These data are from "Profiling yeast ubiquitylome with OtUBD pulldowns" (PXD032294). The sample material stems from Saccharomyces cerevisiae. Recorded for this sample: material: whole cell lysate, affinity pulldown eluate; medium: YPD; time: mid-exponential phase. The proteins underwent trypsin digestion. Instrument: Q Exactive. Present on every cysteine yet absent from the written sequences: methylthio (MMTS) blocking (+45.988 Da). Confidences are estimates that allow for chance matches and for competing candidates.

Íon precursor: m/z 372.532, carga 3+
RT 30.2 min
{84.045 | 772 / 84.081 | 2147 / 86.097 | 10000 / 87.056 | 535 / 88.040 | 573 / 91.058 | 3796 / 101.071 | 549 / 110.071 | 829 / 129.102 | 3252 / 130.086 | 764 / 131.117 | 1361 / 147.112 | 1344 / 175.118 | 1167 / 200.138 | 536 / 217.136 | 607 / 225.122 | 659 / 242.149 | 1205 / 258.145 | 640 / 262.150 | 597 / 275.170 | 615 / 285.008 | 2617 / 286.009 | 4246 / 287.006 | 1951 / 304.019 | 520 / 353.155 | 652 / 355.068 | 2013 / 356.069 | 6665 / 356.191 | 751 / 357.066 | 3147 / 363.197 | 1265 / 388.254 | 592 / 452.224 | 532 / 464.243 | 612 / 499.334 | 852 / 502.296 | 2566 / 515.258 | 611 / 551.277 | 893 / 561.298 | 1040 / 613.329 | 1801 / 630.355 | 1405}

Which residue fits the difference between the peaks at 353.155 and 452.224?
Gap 99.069: valine (V), residue mass 99.068.

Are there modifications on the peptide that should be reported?
No.

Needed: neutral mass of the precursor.
Multiplying (m/z − 1.00728) by 3 gives a neutral mass of 1114.574 Da.

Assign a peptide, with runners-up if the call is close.
NTHVISTTSR
ID confidence: 99%

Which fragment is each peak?
| m/z | ion |
|---|---|
| 86.097 | Imm-L/I |
| 87.056 | a1 |
| 110.071 | Imm-H |
| 175.118 | y1 |
| 262.150 | y2 |
| 353.155 | b3 |
| 363.197 | y3 |
| 452.224 | b4 |
| 464.243 | y4 |
| 551.277 | y5 |

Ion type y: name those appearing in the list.
y1, y2, y3, y4 and y5.